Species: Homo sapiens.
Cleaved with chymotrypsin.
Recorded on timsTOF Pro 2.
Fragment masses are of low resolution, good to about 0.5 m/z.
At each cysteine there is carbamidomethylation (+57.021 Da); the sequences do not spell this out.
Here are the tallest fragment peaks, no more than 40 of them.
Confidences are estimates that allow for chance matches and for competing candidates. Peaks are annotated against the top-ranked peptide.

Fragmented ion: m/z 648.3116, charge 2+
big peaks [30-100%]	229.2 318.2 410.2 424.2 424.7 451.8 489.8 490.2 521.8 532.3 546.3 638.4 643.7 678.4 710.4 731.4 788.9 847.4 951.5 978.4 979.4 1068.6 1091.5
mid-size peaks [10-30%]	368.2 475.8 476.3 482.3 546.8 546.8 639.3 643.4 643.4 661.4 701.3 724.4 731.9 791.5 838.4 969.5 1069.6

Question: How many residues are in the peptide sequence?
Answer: It contains 10 residues.

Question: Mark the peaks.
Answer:
| m/z | ion |
|---|---|
| 318.2 | y(2)+ |
| 701.3 | y(5)+ |
| 368.2 | b(3)+ |
| 482.3 | b(4)+ |
| 710.4 | b(6)+ |
| 847.4 | b(7)+ |
| 424.2 | b(7)++ |
| 978.4 | b(8)+ |
| 489.8 | b(8)++ |
| 1091.5 | b(9)+ |
| 546.3 | b(9)++ |
| 979.4 | b(8)+ isotope |

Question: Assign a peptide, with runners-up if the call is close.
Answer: [Gln->pyro-Glu]-QQKNIDHMLW 0.99

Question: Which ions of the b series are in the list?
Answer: b3, b4, b6, b7, b8 and b9.

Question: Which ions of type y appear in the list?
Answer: y2 and y5.

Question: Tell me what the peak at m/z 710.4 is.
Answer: The ion observed at m/z 710.4 is b(6)+. It represents the first 6 residues (QQKNID), charge 1+.

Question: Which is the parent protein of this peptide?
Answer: Putative peptidyl-tRNA hydrolase PTRHD1 (PTRHD1, Q6GMV3), residues 99 to 108.